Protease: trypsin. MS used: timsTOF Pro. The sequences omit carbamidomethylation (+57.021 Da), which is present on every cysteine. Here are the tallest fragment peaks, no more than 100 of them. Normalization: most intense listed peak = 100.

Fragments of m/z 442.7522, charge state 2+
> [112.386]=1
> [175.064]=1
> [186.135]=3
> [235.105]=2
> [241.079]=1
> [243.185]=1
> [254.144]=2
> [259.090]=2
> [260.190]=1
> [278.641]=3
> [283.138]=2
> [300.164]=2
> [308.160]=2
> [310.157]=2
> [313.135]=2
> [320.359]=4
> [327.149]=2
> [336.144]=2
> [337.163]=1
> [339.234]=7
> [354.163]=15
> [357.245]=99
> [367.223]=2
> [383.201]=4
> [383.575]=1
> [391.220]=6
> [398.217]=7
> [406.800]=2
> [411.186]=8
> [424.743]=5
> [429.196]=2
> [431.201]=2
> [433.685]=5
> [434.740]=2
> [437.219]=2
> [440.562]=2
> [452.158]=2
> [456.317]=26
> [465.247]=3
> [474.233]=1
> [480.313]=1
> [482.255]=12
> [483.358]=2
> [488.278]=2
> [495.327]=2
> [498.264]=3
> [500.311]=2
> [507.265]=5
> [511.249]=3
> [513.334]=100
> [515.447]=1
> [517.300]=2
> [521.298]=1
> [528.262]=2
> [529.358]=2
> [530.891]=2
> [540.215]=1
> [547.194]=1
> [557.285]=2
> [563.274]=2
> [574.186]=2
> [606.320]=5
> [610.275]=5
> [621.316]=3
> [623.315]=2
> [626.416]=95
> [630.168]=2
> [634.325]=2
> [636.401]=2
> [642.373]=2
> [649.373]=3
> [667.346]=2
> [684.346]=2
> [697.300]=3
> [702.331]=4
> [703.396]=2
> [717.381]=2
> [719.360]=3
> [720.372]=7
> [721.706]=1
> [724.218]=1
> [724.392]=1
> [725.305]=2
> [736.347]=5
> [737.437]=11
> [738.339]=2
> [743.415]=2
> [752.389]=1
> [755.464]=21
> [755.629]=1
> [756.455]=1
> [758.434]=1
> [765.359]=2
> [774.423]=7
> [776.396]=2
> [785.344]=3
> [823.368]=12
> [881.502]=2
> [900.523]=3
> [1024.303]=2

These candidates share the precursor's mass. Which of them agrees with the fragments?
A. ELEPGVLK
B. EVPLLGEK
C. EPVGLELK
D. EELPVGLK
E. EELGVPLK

Choice E, EELGVPLK.

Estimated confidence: 99%
Ions assigned:
| m/z | ion |
|---|---|
| 241.08 | b2-H2O |
| 259.09 | b2 |
| 260.19 | y2 |
| 339.23 | y3-H2O |
| 354.16 | b3-H2O |
| 357.25 | y3 |
| 411.19 | b4-H2O |
| 429.20 | b4 |
| 456.32 | y4 |
| 513.33 | y5 |
| 528.26 | b5 |
| 626.42 | y6 |
| 720.37 | b7-H2O |
| 737.44 | y7-H2O |
| 755.46 | y7 |